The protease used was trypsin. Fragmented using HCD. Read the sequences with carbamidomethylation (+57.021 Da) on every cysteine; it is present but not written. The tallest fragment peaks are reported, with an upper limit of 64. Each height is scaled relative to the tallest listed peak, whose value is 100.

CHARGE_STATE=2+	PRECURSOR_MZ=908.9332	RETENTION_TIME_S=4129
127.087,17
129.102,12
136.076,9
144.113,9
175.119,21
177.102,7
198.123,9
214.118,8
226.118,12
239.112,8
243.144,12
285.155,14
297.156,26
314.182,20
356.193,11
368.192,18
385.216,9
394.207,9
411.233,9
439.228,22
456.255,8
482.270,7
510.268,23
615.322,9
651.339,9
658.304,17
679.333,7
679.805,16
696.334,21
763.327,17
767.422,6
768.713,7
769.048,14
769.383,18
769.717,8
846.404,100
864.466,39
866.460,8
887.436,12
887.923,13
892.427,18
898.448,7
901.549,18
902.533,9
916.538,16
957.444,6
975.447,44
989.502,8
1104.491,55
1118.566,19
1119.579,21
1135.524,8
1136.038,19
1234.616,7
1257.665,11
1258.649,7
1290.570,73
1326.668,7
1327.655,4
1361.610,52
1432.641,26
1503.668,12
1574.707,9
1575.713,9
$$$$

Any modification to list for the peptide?
Yes, list carbamylation on the N-terminus.

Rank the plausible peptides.
1. [Carbamyl]-KAAAAAWEEPSSGNGTAR: high, 99%

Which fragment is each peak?
- y9, 846.404
- y12, 1290.570
- y11, 1104.491
- y13, 1361.610
- y10, 975.447
- y14, 1432.641
- b3-NH3, 297.156
- b6-NH3, 510.268
- b5-NH3, 439.228
- y1, 175.119
- b3, 314.182
- b4-NH3, 368.192
- int(AAAA), 285.155
- y15, 1503.668
- b2, 243.144
- b2-NH3, 226.118
- b4, 385.216
- y16 iso1, 1575.713
- a1, 144.113
- y16, 1574.707
- b5, 456.255
- int(AAA), 214.118
- y10-H2O, 957.444